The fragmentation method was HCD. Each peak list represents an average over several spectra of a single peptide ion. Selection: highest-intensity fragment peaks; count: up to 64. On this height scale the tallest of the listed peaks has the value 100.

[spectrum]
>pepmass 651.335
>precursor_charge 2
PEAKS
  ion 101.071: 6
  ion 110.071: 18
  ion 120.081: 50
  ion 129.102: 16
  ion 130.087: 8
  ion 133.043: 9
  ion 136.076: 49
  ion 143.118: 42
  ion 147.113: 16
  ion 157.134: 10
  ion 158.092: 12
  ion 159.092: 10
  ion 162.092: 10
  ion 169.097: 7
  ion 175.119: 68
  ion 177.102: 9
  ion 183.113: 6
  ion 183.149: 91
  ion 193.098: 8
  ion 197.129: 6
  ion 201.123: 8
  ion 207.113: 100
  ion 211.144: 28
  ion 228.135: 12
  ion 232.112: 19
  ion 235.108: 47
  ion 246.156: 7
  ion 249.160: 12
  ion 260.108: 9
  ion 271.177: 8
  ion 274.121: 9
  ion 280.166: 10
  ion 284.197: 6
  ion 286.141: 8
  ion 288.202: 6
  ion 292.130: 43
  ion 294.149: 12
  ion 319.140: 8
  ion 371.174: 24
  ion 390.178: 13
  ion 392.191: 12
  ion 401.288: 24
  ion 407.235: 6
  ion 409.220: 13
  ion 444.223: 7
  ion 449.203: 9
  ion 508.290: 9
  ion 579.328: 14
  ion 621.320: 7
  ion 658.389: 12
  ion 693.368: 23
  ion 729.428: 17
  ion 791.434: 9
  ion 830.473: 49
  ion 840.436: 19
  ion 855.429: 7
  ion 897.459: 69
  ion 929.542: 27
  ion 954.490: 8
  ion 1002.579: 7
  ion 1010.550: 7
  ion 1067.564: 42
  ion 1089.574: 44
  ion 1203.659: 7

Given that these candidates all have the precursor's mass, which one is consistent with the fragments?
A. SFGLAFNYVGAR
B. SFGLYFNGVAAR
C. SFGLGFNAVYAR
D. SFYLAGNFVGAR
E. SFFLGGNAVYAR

Candidate C.

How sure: 0.99
Fragment annotation:
y1 175.119
y2 246.156
y3 409.220
y4 508.290
y5 579.328
y6 693.368
y7 840.436
y8 897.459
y9 1010.550
y10 1067.564
b2 235.108
b3 292.130
y1-NH3 158.092
y3-NH3 392.191
b3-H2O 274.121
b5-H2O 444.223
a2 207.113
GLG internal 228.135
GFN internal 319.140
GFNA internal 390.178
immonium F 120.081
immonium Y 136.076